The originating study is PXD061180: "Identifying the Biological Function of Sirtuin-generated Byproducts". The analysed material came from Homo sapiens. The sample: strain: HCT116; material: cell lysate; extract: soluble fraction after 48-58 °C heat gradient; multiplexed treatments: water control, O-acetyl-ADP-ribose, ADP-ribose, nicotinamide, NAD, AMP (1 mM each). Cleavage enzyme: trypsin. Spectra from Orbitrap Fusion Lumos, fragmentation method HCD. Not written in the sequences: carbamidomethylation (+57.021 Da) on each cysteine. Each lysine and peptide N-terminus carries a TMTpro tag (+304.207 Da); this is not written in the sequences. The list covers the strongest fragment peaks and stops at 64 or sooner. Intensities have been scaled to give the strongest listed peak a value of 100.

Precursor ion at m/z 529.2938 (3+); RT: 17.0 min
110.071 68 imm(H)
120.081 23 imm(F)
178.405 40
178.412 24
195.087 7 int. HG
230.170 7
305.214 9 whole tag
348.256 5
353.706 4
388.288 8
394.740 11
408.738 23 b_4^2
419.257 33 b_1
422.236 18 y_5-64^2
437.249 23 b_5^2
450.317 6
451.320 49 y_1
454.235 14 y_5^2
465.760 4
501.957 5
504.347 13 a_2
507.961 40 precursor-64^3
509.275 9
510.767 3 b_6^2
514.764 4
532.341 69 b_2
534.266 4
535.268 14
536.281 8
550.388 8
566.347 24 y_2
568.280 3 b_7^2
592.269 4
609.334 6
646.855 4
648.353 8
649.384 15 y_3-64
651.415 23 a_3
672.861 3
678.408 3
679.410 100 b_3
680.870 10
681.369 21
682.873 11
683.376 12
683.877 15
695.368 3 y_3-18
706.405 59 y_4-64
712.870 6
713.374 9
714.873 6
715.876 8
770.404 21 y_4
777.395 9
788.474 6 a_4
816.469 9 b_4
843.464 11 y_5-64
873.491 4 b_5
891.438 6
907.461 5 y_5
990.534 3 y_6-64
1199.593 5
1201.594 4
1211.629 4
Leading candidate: NLFHGM(ox)DK (very high, 99%)
Mods: oxidation on M6 | Molecular formula: C58[13C]14H114N14[15N]4O19S | Precursor mass error: +1.0 ppm | Bond coverage: 7 of 7 | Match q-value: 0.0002 | Protein match: Eukaryotic translation initiation factor 3 subunit M (EIF3M, Q7L2H7) | Location: 108-115 | Species: Homo sapiens | Specificity: one end was not made by the enzyme